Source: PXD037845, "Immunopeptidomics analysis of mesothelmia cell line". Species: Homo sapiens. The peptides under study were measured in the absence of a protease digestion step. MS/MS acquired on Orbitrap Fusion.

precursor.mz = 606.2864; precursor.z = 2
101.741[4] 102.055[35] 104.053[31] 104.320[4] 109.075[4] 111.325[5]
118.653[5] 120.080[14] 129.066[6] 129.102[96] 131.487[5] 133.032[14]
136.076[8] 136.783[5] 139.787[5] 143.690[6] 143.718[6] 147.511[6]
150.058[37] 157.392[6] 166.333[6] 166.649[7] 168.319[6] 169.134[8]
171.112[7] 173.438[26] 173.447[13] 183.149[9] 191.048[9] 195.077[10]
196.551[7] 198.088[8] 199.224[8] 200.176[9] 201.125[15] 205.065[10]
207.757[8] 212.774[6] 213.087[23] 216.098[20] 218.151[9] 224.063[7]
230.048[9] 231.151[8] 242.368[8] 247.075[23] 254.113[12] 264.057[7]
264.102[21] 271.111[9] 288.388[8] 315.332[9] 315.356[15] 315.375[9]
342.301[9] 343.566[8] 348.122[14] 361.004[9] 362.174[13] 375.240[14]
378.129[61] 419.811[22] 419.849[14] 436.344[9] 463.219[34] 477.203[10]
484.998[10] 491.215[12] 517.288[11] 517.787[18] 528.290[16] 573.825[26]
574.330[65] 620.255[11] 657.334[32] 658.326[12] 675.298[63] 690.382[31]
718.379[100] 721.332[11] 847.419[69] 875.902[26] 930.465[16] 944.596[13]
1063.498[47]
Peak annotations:
m/z 102.06: immonium E
m/z 104.05: immonium M
m/z 120.08: immonium F
m/z 150.06: y1
m/z 200.18: a2
m/z 247.08: y2-NH3
m/z 264.10: y2
m/z 348.12: y3-NH3
m/z 362.17: int. VFD
m/z 375.24: b3
m/z 378.13: int. FDD
m/z 477.20: int. VFDD
m/z 491.22: int. FDDI
m/z 690.38: a6
m/z 718.38: b6
m/z 847.42: b7
m/z 930.47: b8-H2O
Sequence: KVFDDIETNM 0.99
PTMs: none
Monoisotopic mass: 1210.5540 Da
Error: +3.5 ppm
Share of listed intensity explained: 35%
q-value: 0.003
Protein: Phospholipid-transporting ATPase IG (ATP11C, Q8NB49)
Protein's organism: Homo sapiens